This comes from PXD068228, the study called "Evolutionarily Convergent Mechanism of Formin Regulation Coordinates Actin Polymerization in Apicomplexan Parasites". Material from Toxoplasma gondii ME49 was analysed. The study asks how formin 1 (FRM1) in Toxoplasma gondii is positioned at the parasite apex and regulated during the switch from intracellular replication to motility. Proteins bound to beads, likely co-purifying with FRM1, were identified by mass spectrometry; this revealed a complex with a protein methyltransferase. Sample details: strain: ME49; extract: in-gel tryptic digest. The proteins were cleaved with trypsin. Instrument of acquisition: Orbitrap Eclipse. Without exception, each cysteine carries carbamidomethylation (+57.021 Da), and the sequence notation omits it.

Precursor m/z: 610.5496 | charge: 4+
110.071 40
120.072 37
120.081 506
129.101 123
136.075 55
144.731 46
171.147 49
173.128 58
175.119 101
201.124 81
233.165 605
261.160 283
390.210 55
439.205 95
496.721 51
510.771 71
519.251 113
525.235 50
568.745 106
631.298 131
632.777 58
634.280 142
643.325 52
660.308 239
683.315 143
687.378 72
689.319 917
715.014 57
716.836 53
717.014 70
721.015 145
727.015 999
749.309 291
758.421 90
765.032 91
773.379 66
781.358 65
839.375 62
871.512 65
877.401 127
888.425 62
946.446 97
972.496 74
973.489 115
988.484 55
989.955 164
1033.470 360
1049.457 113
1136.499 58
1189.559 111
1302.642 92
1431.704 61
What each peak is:
mz,ion
120.081,imm F
173.128,LS-CO internal
175.119,y1
201.124,LS internal
233.165,a2
261.160,b2
390.210,y4
439.205,y8++
496.721,y9++
519.251,y5
525.235,y10++
568.745,y11++
631.298,y19+++
632.777,y13++
634.280,y6
660.308,y20+++
689.319,y14++
727.015,y22+++
749.309,y7
773.379,b16-NH3++
781.358,y16++
877.401,y8
946.446,y19++
989.955,y20++
1033.470,y21++
1049.457,y10
1136.499,y11
First choice: FLLSSSSRPSLGASGDKDDEASGR
How sure: secure, 99%
Modifications: none
Bonds covered: 16 of 23
Residues the ladder does not order: F1-L2, S6-R8, P9-S10, G12-A13, A21-G23